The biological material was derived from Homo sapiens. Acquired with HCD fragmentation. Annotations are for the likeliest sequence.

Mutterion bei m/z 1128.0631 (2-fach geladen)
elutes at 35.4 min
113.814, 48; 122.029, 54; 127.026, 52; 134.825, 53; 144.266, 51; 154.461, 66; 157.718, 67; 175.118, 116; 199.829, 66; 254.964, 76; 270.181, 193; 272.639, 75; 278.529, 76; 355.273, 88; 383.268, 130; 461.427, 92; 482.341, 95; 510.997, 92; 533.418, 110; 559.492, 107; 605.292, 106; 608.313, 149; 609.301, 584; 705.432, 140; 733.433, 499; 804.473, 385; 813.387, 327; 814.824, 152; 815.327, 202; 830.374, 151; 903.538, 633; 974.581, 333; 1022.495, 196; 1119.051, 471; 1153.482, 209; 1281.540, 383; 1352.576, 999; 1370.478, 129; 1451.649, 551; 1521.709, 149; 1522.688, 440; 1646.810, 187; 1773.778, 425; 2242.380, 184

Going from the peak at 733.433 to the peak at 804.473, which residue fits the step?
The spacing of 71.040 matches alanine (A), whose residue mass is 71.037.

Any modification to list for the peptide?
Yes. Present: deamidation on Q20.

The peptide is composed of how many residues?
Peptide length = 21 residues.

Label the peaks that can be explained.
m/z 175.118: y(1)
m/z 270.181: b(3)
m/z 355.273: a(4)
m/z 383.268: b(4)
m/z 482.341: b(5)
m/z 609.301: y(5)
m/z 733.433: b(7)
m/z 804.473: b(8)
m/z 830.374: y(15)++
m/z 903.538: b(9)
m/z 974.581: b(10)
m/z 1119.051: precursor-H2O++
m/z 1153.482: y(10)
m/z 1281.540: y(11)
m/z 1352.576: y(12)
m/z 1451.649: y(13)
m/z 1522.688: y(14)
m/z 1646.810: b(16)
m/z 1773.778: y(16)

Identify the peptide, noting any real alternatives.
VLGLVNHAVAQNEEGDAAYQ(+0.98)R
Conf.: fairly high, 85%
Alternative assignments: n/a

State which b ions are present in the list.
b3, b4, b5, b7, b8, b9, b10 and b16.

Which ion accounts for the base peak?
m/z 1352.576, ion y(12), the last 12 residues (AQNEEGDAAYQR), charge 1+.